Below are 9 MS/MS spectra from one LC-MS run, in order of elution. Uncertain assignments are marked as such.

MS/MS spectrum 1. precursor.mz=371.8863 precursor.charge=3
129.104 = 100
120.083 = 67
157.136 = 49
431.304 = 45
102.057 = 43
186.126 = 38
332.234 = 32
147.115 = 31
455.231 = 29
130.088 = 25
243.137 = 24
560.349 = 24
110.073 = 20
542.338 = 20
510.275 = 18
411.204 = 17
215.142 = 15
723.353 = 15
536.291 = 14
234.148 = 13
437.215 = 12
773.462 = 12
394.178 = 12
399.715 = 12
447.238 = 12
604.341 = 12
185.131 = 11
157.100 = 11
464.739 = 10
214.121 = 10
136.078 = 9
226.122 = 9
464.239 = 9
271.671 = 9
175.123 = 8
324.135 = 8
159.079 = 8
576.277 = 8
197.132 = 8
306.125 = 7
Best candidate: TT(-h2o)GVNVEVGKK
Conf.: low
Close rivals: T(-h2o)TGVNVEVGKK [low]
Peak identities for the leading candidate: 129.10 is y1-H2O, 431.30 is y4, 102.06 is Imm-E, 332.23 is y3, 147.12 is y1, 455.23 is b5, 130.09 is y1-NH3, 560.35 is y5, 542.34 is y5-H2O, 536.29 is b6-H2O, 773.46 is y7, 157.10 is a2, 214.12 is a3, 271.67 is y5-H2O++

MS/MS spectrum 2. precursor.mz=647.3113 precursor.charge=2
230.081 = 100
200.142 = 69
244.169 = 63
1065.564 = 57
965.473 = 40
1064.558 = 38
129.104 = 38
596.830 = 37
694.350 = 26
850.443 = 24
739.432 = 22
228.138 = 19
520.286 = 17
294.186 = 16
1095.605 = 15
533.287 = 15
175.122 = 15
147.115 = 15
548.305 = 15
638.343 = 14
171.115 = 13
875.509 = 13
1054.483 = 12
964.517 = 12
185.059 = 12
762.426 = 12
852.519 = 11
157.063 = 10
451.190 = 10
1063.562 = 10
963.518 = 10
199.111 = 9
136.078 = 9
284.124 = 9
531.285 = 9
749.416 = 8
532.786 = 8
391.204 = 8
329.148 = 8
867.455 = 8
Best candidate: NN(deam)VDGVYTADPK
Conf.: medium
Close rivals: N(deam)NVDGVYTADPK [very low]
Peak identities for the leading candidate: 230.08 is b2, 244.17 is y2, 965.47 is y9, 129.10 is y1-H2O, 694.35 is y6, 850.44 is y8, 147.12 is y1, 451.19 is int. YTAD, 136.08 is Imm-Y, 531.29 is y5, 329.15 is b3

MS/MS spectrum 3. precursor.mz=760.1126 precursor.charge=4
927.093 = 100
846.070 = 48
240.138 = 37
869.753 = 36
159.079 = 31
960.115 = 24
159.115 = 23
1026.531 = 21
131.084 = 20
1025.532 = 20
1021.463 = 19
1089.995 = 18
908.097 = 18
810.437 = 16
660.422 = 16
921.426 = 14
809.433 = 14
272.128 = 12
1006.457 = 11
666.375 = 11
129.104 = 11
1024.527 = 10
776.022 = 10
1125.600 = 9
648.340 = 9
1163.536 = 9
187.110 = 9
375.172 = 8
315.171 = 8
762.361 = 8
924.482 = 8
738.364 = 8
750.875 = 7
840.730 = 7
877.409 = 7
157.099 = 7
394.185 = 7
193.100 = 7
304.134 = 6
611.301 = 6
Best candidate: ASVGDAPIFHGSGSTETSNSKENDESIGSR at M+1
Conf.: fairly high
Matched intensity: 72%
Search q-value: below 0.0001
Stretches of unproven order: A1-S2, P7-I8, G11-E16, T17-N19, S20-K21, N23-D24, E25-R30
Peak identities: 927.09 is y27+++, 846.07 is y24+++, 240.14 is b3-H2O, 869.75 is y25+++, 159.08 is b2, 960.12 is y28+++, 159.12 is int. SV-CO, 131.08 is a2, 1021.46 is y20++, 1090.00 is y21++, 908.10 is y26+++, 272.13 is int. VGD, 1006.46 is y9, 129.10 is int. VG-CO, 776.02 is y22+++, 648.34 is y6, 1163.54 is y22++, 187.11 is int. SV, 315.17 is b4, 762.36 is y14++, 877.41 is y8, 157.10 is int. VG, 611.30 is y11++

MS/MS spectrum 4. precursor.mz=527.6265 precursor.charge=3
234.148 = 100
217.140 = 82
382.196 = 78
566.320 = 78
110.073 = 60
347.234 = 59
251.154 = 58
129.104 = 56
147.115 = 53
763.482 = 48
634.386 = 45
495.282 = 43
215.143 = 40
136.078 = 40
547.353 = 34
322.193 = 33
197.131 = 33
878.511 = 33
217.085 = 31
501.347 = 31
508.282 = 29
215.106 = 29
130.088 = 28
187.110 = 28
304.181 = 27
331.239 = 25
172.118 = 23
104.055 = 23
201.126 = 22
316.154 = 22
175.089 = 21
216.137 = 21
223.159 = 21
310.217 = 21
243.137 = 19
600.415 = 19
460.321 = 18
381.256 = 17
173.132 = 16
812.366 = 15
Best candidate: MIHLAPNT(-h2o)SSSIISK
Conf.: low
Close rivals: MIHLAPNTS(-h2o)SSIISK [very low]
Peak identities for the leading candidate: 234.15 is y2, 217.14 is a2, 382.20 is b3, 566.32 is b5, 110.07 is Imm-H, 347.23 is y3, 251.15 is int. IH, 129.10 is y1-H2O, 147.12 is y1, 634.39 is y6, 495.28 is b4, 547.35 is y5, 322.19 is int. HLA, 508.28 is y10++, 130.09 is y1-NH3, 104.06 is Imm-M, 201.13 is int. SI, 216.14 is y2-H2O, 223.16 is int. IH-CO, 460.32 is y4, 173.13 is int. SI-CO

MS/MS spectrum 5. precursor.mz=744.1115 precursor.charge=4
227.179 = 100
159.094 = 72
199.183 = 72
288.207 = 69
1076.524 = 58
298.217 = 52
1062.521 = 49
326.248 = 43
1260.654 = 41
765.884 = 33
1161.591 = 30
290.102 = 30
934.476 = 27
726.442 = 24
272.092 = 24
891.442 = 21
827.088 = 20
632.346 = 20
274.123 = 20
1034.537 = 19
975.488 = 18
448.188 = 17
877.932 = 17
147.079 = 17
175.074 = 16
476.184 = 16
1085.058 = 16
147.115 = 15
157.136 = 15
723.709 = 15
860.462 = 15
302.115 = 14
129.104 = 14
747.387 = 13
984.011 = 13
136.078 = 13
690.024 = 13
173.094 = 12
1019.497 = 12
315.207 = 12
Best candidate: SSDWQEATTVLSHPQGLAQC(cam)HDYLTK at M+1
Conf.: medium
Close rivals: SSDWQ(deam)EATTVLSHPQGLAQC(cam)HDYLTK [very low]
Peak identities for the leading candidate: 159.09 is Imm-W, 765.88 is y13++, 290.10 is b3, 934.48 is y16++, 272.09 is b3-H2O, 1034.54 is y18++, 975.49 is y17-NH3++, 448.19 is a4, 877.93 is y15++, 147.08 is a2, 175.07 is b2, 476.18 is b4, 1085.06 is y19++, 147.12 is y1, 723.71 is y19+++, 129.10 is y1-H2O, 747.39 is y20+++, 984.01 is y17++, 136.08 is Imm-Y, 690.02 is y18+++

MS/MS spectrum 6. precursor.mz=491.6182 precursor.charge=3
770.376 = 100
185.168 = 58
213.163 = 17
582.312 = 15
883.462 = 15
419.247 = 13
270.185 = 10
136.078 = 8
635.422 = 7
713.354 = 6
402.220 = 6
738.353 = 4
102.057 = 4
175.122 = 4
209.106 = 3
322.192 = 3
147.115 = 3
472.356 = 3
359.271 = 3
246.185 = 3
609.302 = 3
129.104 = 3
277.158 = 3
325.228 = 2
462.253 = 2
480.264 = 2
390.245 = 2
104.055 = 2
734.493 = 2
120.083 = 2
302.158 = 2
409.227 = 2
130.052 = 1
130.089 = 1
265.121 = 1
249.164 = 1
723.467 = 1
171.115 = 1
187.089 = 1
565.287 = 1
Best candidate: AHLSAEEVYLLVK at M+1
Conf.: high
Matched intensity: 17%
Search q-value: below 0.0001
Stretches of unproven order: A1-H2
Peak identities: 136.08 is Imm-Y, 635.42 is y5, 738.35 is b7, 102.06 is Imm-E, 209.11 is b2, 322.19 is b3, 147.12 is y1, 472.36 is y4, 359.27 is y3, 246.19 is y2, 129.10 is y1-H2O, 462.25 is b5-H2O, 480.26 is b5, 734.49 is y6, 409.23 is b4, 130.09 is y1-NH3

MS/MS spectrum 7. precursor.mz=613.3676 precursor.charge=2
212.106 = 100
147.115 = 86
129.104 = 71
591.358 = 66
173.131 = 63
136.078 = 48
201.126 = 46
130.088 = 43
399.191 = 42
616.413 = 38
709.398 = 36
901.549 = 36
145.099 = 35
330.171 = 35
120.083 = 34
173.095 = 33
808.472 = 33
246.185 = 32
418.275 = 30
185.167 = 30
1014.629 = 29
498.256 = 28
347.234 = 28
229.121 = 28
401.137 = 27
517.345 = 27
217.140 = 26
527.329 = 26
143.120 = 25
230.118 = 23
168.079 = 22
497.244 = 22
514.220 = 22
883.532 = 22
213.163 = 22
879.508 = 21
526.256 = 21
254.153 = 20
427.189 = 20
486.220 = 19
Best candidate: T(-h2o)AGIGDIVVATVK
Conf.: very low
Close rivals: TAGIGD(-h2o)IVVATVK [very low]
Peak identities for the leading candidate: 212.11 is b3, 147.12 is y1, 129.10 is y1-H2O, 130.09 is y1-NH3, 616.41 is y6, 709.40 is b8, 901.55 is y9, 808.47 is b9, 246.19 is y2, 418.28 is y4, 1014.63 is y10, 347.23 is y3, 517.35 is y5, 527.33 is y11-H2O++, 497.24 is b6, 883.53 is y9-H2O, 879.51 is b10

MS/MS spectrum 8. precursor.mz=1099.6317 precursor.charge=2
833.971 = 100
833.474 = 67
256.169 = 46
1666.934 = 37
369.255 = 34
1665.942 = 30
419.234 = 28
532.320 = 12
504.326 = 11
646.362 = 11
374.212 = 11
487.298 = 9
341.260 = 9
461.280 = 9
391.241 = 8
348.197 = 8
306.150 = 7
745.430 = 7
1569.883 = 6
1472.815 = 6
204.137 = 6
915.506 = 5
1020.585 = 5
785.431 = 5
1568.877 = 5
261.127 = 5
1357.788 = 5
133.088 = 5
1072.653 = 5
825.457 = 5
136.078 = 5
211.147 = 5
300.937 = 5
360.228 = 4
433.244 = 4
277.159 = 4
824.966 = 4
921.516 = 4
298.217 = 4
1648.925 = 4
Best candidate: AAILYPPN(deam)GLDTLIVGQTGVGK
Conf.: medium
Close rivals: AAILYPPNGLDTLIVGQTGVGK at M+1 [very low]
Peak identities for the leading candidate: 833.97 is y17++, 256.17 is b3, 1666.93 is y17, 369.26 is b4, 532.32 is b5, 504.33 is a5, 646.36 is y7, 374.21 is int. LYP, 487.30 is int. ILYP, 341.26 is a4, 461.28 is y5, 745.43 is y8, 1569.88 is y16, 1472.82 is y15, 204.14 is y2, 915.51 is y18++, 785.43 is y16++, 1357.79 is y14, 1072.65 is y11, 825.46 is y17-NH3++, 136.08 is Imm-Y, 360.23 is y4, 824.97 is y17-H2O++, 298.22 is int. AIL, 1648.93 is y17-H2O

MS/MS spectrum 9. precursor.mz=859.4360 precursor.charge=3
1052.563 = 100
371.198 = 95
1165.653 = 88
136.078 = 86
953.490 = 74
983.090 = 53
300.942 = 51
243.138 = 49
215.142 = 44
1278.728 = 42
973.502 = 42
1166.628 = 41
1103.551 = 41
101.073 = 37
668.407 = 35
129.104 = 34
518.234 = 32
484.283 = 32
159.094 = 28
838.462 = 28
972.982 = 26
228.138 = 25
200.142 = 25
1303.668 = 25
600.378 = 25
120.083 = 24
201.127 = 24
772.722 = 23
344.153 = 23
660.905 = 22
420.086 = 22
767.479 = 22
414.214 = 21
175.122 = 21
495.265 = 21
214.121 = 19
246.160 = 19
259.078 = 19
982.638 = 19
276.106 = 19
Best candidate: IEQM(ox)IDAMDAYIIVDDLNHLAR at M+1
Conf.: fairly high
Matched intensity: 56%
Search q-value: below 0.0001
Stretches of unproven order: I1-E2, D6-Y11, D16-L20
Peak identities: 1052.56 is y9, 371.20 is b3, 1165.65 is y10, 136.08 is Imm-Y, 953.49 is y8, 243.14 is b2, 215.14 is a2, 1278.73 is y11, 101.07 is Imm-Q, 518.23 is b4, 838.46 is y7, 972.98 is y17++, 228.14 is int. LN, 200.14 is int. LN-CO, 344.15 is int. DDL, 175.12 is y1, 246.16 is y2, 276.11 is int. QM(ox)

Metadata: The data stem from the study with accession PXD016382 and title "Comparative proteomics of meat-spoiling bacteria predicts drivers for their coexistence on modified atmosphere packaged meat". Sample conditions: material: bacterial cells; medium: meat simulation medium; time: exponential growth phase. Proteins were subjected to digestion with trypsin. Acquisition: HCD on Q Exactive HF-X.